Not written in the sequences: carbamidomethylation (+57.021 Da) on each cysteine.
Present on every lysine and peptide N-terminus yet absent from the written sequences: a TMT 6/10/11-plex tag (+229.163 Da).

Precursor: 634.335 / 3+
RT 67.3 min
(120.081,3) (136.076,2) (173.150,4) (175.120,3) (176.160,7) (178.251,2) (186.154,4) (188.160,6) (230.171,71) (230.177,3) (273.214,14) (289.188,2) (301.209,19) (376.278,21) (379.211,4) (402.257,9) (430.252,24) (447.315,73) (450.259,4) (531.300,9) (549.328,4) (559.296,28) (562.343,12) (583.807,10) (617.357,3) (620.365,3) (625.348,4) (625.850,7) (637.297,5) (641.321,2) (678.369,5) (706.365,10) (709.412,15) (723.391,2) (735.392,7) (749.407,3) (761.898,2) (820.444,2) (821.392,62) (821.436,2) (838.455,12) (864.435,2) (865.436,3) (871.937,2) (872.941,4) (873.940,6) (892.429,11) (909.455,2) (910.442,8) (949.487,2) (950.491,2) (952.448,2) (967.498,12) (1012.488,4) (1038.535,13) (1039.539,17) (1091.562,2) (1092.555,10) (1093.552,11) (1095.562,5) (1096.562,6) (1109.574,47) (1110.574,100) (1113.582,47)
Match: GYVAN[Deamidated]GKDEEFGR - leaning, 70%; alternatively other - doubtful, 30%
Neutral mass: 1899.983 Da
Marked peaks: 120.081 = immonium F | 136.076 = immonium Y | 175.120 = y1 | 230.171 = intact tag | 379.211 = y3 | 450.259 = b2 | 549.328 = b3 | 583.807 = y8++ | 620.365 = b4 | 637.297 = y5 | 641.321 = y9++ | 735.392 = b5 | 761.898 = b10++ | 1092.555 = y7-NH3 | 1093.552 = y7-NH3 isotope

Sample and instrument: Sample: Desulfitobacterium hafniense DCB-2. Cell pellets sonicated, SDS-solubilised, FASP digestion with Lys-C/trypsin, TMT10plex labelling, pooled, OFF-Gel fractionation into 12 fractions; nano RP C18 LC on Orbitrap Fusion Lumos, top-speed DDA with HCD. Recorded for this sample: strain: DCB-2; material: cells; extract: OFF-Gel peptide fraction; fraction: 01. Cleaved with trypsin. Run on Orbitrap Fusion Lumos, fragmented with HCD.